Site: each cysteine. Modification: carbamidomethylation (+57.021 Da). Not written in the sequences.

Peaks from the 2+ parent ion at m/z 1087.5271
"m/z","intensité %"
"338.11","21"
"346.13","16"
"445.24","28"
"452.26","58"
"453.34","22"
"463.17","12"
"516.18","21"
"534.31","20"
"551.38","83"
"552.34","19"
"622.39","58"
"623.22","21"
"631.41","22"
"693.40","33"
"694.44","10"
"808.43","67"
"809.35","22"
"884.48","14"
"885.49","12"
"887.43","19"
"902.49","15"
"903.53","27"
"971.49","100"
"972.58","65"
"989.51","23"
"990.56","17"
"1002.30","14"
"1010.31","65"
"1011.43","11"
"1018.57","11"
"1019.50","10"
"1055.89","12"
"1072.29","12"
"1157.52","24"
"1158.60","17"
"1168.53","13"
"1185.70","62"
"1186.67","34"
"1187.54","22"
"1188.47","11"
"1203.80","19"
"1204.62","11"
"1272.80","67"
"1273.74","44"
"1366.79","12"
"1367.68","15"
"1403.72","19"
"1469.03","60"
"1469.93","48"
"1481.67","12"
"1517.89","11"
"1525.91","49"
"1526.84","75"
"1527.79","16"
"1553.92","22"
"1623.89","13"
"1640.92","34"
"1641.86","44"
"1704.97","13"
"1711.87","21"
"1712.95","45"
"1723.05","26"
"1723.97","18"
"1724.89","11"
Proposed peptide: DFTVADGPVSTIYDAAVNYR, 99%
Molecular formula: C97H144N24O33 | Mass error: +3.2 ppm | Bonds covered: 11 of 19 | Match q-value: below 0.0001 | Protein: Aconitate hydratase (acnA, U1GJL3) | Location: 735-754 | Taxon: Cutibacterium granulosum | Precursor neutral mass: 2173.040 Da | Residues whose order the peaks leave open: D1-V4, G7-V9, T11-I12, N18-R20
What each peak is: 346.13: b_3-H2O, 445.24: b_4-H2O, 452.26: y_3, 453.34: y_3 isotope, 463.17: b_4, 534.31: b_5, 551.38: y_4, 552.34: y_4 isotope, 622.39: y_5, 623.22: y_5 isotope, 631.41: b_6-H2O, 693.40: y_6, 694.44: y_6 isotope, 808.43: y_7, 809.35: y_7 isotope, 884.48: b_9-H2O, 902.49: b_9, 971.49: y_8, 972.58: y_8 isotope, 989.51: b_10, 990.56: b_10 isotope, 1185.70: y_10, 1186.67: y_10 isotope, 1203.80: b_12, 1204.62: b_12 isotope, 1272.80: y_11, 1273.74: y_11 isotope, 1366.79: b_13, 1481.67: b_14, 1525.91: y_14, 1623.89: b_16, 1640.92: y_15, 1704.97: b_17-H2O, 1711.87: y_16, 1723.05: b_17, 1723.97: b_17 isotope

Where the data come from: Organism(s): Cutibacterium granulosum DSM 20700. The peptides result from digestion with trypsin. Note that the data were acquired on Orbitrap Fusion Lumos with CID fragmentation. Expect fragment mass errors of up to 0.5 m/z.